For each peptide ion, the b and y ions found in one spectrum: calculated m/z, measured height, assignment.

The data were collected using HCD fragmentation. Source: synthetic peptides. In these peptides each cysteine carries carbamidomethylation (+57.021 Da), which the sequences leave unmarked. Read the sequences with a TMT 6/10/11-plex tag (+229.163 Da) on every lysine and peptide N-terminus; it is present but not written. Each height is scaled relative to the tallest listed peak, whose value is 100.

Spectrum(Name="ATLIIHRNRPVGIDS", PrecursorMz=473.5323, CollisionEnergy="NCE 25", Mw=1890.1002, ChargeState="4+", ions={106.050: (11, "y(1)"), 221.077: (5, "y(2)"), 402.255: (3, "b(2)"), 515.339: (8, "b(3)"), 519.990: (8, "b(12)^3+"), 557.684: (33, "b(13)^3+"), 575.807: (2, "y(10)^2+"), 596.026: (100, "b(14)^3+"), 628.423: (2, "b(4)"), 632.349: (5, "y(11)^2+"), 688.891: (2, "y(12)^2+")})

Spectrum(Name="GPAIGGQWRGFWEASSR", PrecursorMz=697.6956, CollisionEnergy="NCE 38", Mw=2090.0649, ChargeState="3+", ions={175.119: (91, "y(1)"), 262.151: (14, "y(2)"), 287.192: (58, "b(1)"), 349.183: (15, "y(3)"), 368.175: (3, "y(6)^2+"), 384.244: (6, "b(2)"), 420.220: (100, "y(4)"), 455.282: (67, "b(3)"), 548.270: (3, "y(9)^2+"), 549.263: (25, "y(5)"), 568.366: (45, "b(4)"), 576.827: (25, "b(9)^2+"), 605.338: (5, "b(10)^2+"), 625.387: (21, "b(5)"), 641.310: (6, "y(10)^2+"), 678.872: (22, "b(11)^2+"), 682.409: (22, "b(6)"), 705.339: (2, "y(11)^2+"), 733.850: (2, "y(12)^2+"), 735.342: (24, "y(6)"), 762.361: (13, "y(13)^2+"), 771.912: (22, "b(12)^2+"), 810.467: (35, "b(7)"), 818.903: (6, "y(14)^2+"), 836.433: (53, "b(13)^2+"), 854.421: (4, "y(15)^2+"), 871.952: (15, "b(14)^2+"), 882.410: (9, "y(7)"), 902.948: (23, "y(16)^2+"), 915.468: (12, "b(15)^2+"), 939.432: (46, "y(8)"), 958.984: (21, "b(16)^2+"), 996.546: (5, "b(8)")})

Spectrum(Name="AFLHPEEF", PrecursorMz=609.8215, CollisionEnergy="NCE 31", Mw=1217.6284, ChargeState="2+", ions={166.086: (7, "y(1)"), 295.129: (4, "y(2)"), 301.207: (8, "b(1)"), 349.713: (27, "b(4)^2+"), 398.239: (4, "b(5)^2+"), 424.171: (2, "y(3)"), 448.276: (30, "b(2)"), 462.761: (39, "b(6)^2+"), 521.224: (38, "y(4)"), 527.282: (19, "b(7)^2+"), 561.360: (100, "b(3)"), 698.419: (92, "b(4)"), 924.514: (2, "b(6)")})